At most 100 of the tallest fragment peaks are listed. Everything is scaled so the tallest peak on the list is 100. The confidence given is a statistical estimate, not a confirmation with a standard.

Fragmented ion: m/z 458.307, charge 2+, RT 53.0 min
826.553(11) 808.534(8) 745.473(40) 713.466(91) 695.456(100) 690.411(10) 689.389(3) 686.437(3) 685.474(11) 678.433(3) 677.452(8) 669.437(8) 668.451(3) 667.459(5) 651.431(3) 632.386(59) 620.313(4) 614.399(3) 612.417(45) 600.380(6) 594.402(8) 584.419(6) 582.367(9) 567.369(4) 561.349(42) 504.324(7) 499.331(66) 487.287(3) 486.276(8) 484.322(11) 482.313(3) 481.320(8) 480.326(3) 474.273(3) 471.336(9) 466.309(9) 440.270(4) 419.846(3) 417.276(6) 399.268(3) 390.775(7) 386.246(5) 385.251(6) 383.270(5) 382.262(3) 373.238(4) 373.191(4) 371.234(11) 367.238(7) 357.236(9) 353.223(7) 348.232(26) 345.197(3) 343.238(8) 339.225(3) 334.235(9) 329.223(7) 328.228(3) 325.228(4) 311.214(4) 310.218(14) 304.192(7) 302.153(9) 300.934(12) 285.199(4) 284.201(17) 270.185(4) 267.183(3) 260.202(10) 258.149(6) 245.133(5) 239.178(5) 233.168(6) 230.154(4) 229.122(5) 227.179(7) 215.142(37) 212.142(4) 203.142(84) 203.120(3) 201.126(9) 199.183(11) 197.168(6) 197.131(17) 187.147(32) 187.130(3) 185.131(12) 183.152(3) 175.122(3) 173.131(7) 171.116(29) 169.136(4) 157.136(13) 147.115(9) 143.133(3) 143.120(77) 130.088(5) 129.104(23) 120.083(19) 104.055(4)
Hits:
1) KTVGILTLA - 0.99
Modified residues: none
Theoretical neutral mass: 914.5801 Da
Matched intensity: 46%
Bonds covered: 7 of 8
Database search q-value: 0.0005
Protein: Lipoteichoic acid synthase (ltaSB, A0A1D2LX46)
Protein positions: 158-166
Observed mass: 914.599 Da
Specificity: one end was not made by the enzyme
Ion assignments: y2-H2O = 185.131 | y2 = 203.142 | b2-H2O = 212.142 | b2 = 230.154 | internal TVG = 258.149 | internal VGI = 270.185 | internal GIL = 284.201 | y3 = 304.192 | internal ILT-H2O = 310.218 | b3-H2O = 311.214 | internal ILT = 328.228 | b3 = 329.223 | b7-H2O^2+ = 348.232 | b7^2+ = 357.236 | internal TVGI = 371.234 | internal VGIL = 383.270 | internal GILT = 385.251 | b4 = 386.246 | y4-H2O = 399.268 | y4 = 417.276 | a5 = 471.336 | b5-H2O = 481.320 | b5 = 499.331 | a6 = 584.419 | b6-H2O = 594.402 | b6 = 612.417 | y7-H2O = 668.451 | a7 = 685.474 | b7-H2O = 695.456 | b7 = 713.466 | b8-H2O = 808.534 | b8 = 826.553

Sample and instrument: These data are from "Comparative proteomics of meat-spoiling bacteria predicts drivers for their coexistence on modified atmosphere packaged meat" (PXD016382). Experimental condition: material: bacterial cells; medium: meat simulation medium; time: exponential growth phase. The proteins were cleaved with trypsin. Instrument: Q Exactive HF-X, HCD.